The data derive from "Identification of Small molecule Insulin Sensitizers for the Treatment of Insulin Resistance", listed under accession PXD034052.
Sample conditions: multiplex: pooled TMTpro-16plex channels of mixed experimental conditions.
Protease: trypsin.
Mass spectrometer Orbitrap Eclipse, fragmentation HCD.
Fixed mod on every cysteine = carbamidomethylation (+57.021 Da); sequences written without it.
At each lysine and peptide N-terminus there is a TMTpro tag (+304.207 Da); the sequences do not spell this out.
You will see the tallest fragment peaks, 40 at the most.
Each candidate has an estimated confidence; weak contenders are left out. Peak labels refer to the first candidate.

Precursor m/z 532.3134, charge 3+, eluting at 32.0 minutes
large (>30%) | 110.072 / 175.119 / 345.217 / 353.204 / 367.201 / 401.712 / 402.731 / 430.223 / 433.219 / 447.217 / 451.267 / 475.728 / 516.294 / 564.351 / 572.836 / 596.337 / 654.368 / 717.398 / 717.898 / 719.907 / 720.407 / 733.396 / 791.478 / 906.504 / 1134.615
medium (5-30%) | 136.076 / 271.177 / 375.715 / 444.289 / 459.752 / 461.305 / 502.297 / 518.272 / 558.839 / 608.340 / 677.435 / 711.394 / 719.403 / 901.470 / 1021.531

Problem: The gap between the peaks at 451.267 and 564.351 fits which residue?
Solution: The separation is 113.084, consistent with leucine or isoleucine (L/I) at residue mass 113.084.

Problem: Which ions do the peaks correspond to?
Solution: {"791.478": "y6", "572.836": "b7^2+", "175.119": "y1", "402.731": "b4^2+", "906.504": "y7", "516.294": "b6^2+", "564.351": "y4", "451.267": "y3", "654.368": "b8^2+", "345.217": "b3^2+", "1134.615": "y9", "136.076": "Imm-Y", "459.752": "b5^2+", "1021.531": "y8", "271.177": "y2-17", "677.435": "y5", "901.470": "b5-17"}

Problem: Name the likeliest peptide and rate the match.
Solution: RLDDNLLYLR (prob. 0.99)

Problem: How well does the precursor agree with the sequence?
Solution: We calculate m/z 532.3127, so the error is +1.3 ppm.

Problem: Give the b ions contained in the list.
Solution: b3, b4, b5, b6, b7 and b8.

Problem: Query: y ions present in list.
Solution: y1, y3, y4, y5, y6, y7, y8 and y9.